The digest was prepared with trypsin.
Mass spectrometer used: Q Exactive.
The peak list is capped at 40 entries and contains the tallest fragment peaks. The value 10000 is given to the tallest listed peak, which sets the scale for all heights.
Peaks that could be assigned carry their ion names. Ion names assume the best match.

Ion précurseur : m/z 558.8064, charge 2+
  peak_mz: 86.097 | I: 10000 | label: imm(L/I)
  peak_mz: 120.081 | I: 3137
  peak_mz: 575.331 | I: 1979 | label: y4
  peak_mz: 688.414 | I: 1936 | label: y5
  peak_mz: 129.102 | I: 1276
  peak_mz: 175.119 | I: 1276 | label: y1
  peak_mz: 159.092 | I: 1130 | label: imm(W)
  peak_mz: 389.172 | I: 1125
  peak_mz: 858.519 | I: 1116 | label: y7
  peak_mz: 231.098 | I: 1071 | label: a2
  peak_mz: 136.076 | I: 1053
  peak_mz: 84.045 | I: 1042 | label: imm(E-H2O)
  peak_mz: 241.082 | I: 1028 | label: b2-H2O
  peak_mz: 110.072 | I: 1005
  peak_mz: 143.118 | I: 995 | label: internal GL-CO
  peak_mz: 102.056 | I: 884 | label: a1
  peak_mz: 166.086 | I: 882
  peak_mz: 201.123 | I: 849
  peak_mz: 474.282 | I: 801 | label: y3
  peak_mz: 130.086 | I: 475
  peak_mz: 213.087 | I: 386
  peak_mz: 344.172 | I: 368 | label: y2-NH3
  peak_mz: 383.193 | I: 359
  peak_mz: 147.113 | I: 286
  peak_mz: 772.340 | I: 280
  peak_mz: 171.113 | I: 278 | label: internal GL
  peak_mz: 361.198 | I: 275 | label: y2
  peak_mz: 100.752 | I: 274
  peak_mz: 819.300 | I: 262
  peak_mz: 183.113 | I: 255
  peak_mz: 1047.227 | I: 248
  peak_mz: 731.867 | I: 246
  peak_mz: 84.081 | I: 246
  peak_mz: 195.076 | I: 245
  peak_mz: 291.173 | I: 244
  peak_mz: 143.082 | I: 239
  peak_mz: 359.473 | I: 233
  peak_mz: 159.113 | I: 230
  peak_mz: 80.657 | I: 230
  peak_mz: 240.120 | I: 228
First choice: EEGLLTLWR
How sure: near certain, 99%
Next best: none found
Chemical formula: C51H81N13O15; Calculated mass: 1115.5975 Da; Error: +0.7 ppm; Share of listed intensity explained: 63%; Bonds covered: 6 of 8